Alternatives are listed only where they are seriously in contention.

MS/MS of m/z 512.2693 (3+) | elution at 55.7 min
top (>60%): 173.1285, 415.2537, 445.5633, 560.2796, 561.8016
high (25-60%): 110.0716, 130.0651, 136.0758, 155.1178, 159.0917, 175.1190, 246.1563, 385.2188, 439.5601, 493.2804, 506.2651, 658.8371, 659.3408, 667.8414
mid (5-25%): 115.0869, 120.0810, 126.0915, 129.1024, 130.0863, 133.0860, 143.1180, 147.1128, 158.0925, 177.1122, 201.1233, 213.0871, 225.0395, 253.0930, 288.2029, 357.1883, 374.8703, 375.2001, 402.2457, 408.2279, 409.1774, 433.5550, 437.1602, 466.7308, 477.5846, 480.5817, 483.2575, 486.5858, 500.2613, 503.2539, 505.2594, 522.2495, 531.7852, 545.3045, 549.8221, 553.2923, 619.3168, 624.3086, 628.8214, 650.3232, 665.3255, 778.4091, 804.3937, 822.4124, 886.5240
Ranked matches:
1) SLPDLGLRQENIR, carrying an aluminium ion in place of three protons (+23.958 Da) at an undetermined site (confidence 90%)
Species: Homo sapiens; Precursor neutral mass: 1533.786 Da
Fragment assignments: [(175.1190, "y1"), (288.2029, "y2"), (402.2457, "y3"), (659.3408, "y5"), (408.2279, "y6++"), (493.2804, "y8++"), (549.8221, "y9++"), (619.3168, "y10++"), (667.8414, "y11++"), (445.5633, "y11+++"), (483.2575, "y12+++"), (201.1233, "b2"), (437.1602, "b4"), (158.0925, "y1-NH3"), (385.2188, "y3-NH3"), (658.8371, "y11-H2O++"), (173.1285, "a2"), (506.2651, "precursor-H2O+++")]

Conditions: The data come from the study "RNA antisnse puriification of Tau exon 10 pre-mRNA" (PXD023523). The sample was obtained from Homo sapiens. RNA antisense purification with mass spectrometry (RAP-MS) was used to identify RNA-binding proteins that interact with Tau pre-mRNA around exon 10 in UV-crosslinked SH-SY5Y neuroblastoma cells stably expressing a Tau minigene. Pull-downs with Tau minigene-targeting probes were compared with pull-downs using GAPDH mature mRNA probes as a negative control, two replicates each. Experimental condition: strain: SH-SY5Y; material: cells; genotype: stably expressing Tau minigene; treatment: GAPDH mRNA probe pull-down (control); extract: RNA antisense purification after UV crosslinking. Enzymatic digestion was performed using trypsin. Recorded with HCD fragmentation (instrument: Q Exactive HF).